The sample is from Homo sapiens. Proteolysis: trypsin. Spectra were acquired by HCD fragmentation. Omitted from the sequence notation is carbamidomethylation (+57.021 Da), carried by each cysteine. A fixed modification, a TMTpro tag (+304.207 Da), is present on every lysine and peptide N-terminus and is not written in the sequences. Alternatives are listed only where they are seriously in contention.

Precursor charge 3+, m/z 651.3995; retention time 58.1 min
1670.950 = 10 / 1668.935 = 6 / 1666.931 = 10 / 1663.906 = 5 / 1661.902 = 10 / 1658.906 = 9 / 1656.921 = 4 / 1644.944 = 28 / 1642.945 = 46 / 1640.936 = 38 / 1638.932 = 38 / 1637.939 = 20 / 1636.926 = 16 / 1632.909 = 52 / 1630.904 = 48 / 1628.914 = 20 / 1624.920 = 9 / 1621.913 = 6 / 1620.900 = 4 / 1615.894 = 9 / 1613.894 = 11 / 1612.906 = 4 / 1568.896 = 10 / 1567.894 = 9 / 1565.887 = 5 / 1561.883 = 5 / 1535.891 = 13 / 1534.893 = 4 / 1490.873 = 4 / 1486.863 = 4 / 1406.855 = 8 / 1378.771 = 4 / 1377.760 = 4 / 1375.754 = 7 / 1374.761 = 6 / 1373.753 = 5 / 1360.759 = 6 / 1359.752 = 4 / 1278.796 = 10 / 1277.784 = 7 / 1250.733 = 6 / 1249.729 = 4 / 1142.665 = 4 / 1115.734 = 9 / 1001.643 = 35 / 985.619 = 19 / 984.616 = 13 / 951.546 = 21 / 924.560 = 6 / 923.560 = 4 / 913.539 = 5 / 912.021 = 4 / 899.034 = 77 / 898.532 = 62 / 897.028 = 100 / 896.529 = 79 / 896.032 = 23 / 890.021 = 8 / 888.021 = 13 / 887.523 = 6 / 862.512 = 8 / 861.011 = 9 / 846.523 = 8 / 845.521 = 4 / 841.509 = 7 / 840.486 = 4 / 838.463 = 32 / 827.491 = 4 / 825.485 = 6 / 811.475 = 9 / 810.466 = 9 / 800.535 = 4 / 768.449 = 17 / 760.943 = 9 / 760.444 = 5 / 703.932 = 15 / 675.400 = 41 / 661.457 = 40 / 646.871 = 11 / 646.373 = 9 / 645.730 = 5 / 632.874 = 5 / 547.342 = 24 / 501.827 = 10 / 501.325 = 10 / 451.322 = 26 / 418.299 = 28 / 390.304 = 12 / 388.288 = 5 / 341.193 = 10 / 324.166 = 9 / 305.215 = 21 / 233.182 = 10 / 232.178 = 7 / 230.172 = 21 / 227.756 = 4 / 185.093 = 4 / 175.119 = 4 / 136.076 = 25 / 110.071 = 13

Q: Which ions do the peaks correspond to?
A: 451.322 [y1]; 661.457 [y3]; 1001.643 [y6]; 501.325 [y6 2+]; 1277.784 [y8]; 1534.893 [y10]; 418.299 [b1]; 547.342 [b2]; 675.400 [b3]; 838.463 [b4]; 951.546 [b5]; 646.373 [b8 2+]; 800.535 [y4-NH3]; 984.616 [y6-NH3]; 390.304 [a1]; 810.466 [a4]; 645.730 [precursor-NH3 3+]; 341.193 [int PSR]; 136.076 [imm Y]; 305.215 [tag ion]; 501.827 [y6 2+ M+1]; 646.871 [b8 2+ M+1]; 811.475 [a4 M+1]; 1278.796 [y8 M+1]

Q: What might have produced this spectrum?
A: LEQYIPSRPLK (99%)

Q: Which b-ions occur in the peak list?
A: b1, b2, b3, b4, b5 and b8.

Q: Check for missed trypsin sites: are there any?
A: Count: 0.

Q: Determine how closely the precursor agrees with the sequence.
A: The expected m/z is 651.3990, making the error +0.8 ppm.

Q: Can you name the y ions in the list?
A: y1, y3, y6, y8 and y10.